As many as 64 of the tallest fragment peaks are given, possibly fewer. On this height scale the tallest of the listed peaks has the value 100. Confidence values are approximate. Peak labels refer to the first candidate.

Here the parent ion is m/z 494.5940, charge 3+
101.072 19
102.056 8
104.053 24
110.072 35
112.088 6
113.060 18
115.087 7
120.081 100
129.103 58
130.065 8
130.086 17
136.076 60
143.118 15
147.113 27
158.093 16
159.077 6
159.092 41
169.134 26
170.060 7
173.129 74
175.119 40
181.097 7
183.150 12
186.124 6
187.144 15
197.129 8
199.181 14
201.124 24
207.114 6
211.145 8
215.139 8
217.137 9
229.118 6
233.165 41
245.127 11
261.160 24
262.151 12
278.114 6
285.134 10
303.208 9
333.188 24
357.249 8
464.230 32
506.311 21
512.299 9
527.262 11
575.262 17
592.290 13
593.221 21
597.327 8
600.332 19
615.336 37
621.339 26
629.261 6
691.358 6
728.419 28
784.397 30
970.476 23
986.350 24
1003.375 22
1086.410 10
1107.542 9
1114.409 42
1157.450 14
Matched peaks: 110.072 is H immonium | 112.088 is R-NH3 immonium | 120.081 is F immonium | 136.076 is Y immonium | 158.093 is y1-NH3 | 159.092 is W immonium | 175.119 is y1 | 211.145 is b2-NH3 | 506.311 is y4 | 512.299 is b4 | 621.339 is y5 | 784.397 is y6 | 970.476 is y7 | 1107.542 is y8
Potential peptides:
- KVFHWYDFALR - 99%
Explained intensity: 32%; Bonds covered: 6 of 10; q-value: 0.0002; Protein: Hexosyltransferase (Tb07.8P12.430, Q57U24); Position in protein: 180-190; Precursor neutral mass: 1480.760 Da

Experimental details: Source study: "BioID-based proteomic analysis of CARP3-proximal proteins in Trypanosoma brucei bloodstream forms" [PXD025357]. Taxonomy: Trypanosoma brucei. Conditions of this sample: material: cells; time: bloodstream form. Digestion was done with trypsin. Instrument of acquisition: Q Exactive. Processing: isotope clusters collapsed and converted to charge 1; other peaks left as measured.